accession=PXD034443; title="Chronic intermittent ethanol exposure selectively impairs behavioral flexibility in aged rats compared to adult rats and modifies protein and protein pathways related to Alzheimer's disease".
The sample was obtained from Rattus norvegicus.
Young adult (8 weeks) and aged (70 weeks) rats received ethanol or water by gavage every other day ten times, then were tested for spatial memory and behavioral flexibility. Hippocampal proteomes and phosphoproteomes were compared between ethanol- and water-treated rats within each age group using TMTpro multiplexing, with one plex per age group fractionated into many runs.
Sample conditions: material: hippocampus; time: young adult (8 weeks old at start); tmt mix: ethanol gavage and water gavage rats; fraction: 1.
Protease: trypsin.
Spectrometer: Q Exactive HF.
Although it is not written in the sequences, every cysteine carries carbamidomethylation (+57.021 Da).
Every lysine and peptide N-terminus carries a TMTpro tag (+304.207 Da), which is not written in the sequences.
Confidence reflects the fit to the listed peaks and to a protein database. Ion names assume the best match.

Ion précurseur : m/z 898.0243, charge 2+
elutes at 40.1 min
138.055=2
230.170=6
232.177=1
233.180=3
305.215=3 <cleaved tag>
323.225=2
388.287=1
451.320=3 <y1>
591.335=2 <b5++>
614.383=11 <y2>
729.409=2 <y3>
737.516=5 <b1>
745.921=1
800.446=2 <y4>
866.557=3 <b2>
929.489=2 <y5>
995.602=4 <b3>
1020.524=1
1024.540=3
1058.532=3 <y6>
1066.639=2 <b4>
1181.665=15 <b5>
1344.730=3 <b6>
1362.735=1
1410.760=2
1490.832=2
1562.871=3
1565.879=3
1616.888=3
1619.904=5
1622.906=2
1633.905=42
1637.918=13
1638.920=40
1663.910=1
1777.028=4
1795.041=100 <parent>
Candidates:
* KEEADYK - 99%
Mods: only the fixed ones
Formula: C62[13C]21H134N12[15N]6O24
Calculated mass: 1794.0345 Da
Precursor mass error: -0.3 ppm
Bonds covered: 6 of 6
Residues the ladder does not order: none